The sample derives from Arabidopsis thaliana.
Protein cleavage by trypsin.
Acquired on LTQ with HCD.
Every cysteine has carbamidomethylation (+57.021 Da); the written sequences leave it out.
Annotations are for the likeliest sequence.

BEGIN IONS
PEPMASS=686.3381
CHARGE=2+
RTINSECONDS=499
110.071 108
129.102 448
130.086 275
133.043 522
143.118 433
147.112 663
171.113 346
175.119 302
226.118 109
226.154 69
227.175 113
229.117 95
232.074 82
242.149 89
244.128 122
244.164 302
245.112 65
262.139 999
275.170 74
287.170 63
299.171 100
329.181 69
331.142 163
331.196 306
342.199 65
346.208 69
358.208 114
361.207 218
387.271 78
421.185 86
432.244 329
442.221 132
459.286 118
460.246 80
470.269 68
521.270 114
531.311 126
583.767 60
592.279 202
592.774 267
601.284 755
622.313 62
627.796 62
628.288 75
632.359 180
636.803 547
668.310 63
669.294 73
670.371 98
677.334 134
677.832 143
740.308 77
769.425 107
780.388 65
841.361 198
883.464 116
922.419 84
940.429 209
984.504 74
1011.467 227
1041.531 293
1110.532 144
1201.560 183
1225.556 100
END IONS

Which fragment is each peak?
147.112 (y(1)), 262.139 (y(2)), 361.207 (y(3)), 432.244 (y(4)), 531.311 (y(5)), 632.359 (y(6)), 769.425 (y(7)), 883.464 (y(8)), 984.504 (y(9)), 1041.531 (y(10)), 521.270 (y(10)²⁺), 1201.560 (y(11)), 601.284 (y(11)²⁺), 636.803 (y(12)²⁺), 171.113 (b(2)), 331.142 (b(3)), 740.308 (b(7)), 841.361 (b(8)), 421.185 (b(8)²⁺), 940.429 (b(9)), 1011.467 (b(10)), 1110.532 (b(11)), 1225.556 (b(12)), 129.102 (y(1)-H2O), 130.086 (y(1)-NH3), 244.128 (y(2)-H2O), 245.112 (y(2)-NH3), 592.279 (y(11)-H2O²⁺), 592.774 (y(11)-NH3²⁺), 627.796 (y(12)-H2O²⁺), 628.288 (y(12)-NH3²⁺), 922.419 (b(9)-H2O), 143.118 (a(2)), 677.334 (p-H2O²⁺), 232.074 (internal AC), 110.071 (imm(H)), 133.043 (imm(C(cam))), 677.832 (p-H2O²⁺ iso1)

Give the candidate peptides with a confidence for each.
VACGTNHTVAVDK
Confidence: almost certain, 99%

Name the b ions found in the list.
b2, b3, b7, b8, b9, b10, b11 and b12.